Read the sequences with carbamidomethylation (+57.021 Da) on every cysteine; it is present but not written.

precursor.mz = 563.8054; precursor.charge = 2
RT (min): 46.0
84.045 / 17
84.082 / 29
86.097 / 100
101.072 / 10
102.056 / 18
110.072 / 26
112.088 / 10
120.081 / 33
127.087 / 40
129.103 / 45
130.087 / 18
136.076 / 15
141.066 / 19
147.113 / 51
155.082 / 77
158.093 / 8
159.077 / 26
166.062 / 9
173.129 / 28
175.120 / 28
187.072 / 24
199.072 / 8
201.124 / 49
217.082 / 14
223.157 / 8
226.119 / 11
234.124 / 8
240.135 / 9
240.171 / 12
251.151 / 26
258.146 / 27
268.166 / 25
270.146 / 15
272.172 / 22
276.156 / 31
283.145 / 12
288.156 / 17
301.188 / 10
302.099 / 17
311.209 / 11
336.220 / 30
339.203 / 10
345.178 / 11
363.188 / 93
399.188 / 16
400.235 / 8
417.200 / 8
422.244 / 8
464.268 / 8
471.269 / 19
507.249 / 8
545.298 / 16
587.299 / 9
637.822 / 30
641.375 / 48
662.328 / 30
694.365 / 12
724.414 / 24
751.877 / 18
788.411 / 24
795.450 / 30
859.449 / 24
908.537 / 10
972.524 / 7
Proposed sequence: GPLAM[+15.9949]GLAQPR
Assignment confidence: 99%
Modifications: oxidation on M5 | Formula: C48H83N15O14S | Monoisotopic mass: 1125.5965 Da | Error: -0.2 ppm | Backbone bonds with an ion: 8 of 10 | Protein: DNA-binding protein REPIN1 (REPIN1, Q9BWE0) | Species: Homo sapiens | Measured neutral mass: 1125.596 Da | Residues whose order the peaks leave open: G1-P2, G6-L7
Assigned peaks: [(84.045, "immonium Q-NH3"), (86.097, "immonium L/I"), (101.072, "immonium Q"), (112.088, "immonium R-NH3"), (127.087, "a2+"), (155.082, "b2+"), (158.093, "y1-NH3+"), (175.120, "y1+"), (240.171, "a3+"), (268.166, "b3+"), (272.172, "y2+"), (311.209, "a4+"), (339.203, "b4+"), (400.235, "y3+"), (422.244, "b5-CH4SO+"), (471.269, "y4+"), (641.375, "y6+"), (724.414, "y7-CH4SO+"), (788.411, "y7+"), (795.450, "y8-CH4SO+"), (859.449, "y8+"), (908.537, "y9-CH4SO+"), (972.524, "y9+")]

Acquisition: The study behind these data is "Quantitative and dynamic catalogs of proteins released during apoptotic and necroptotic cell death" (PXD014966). The material is from Homo sapiens. Experimental condition: time: 7 h; method: label-free. Digestion protease: trypsin. Fragmentation by HCD.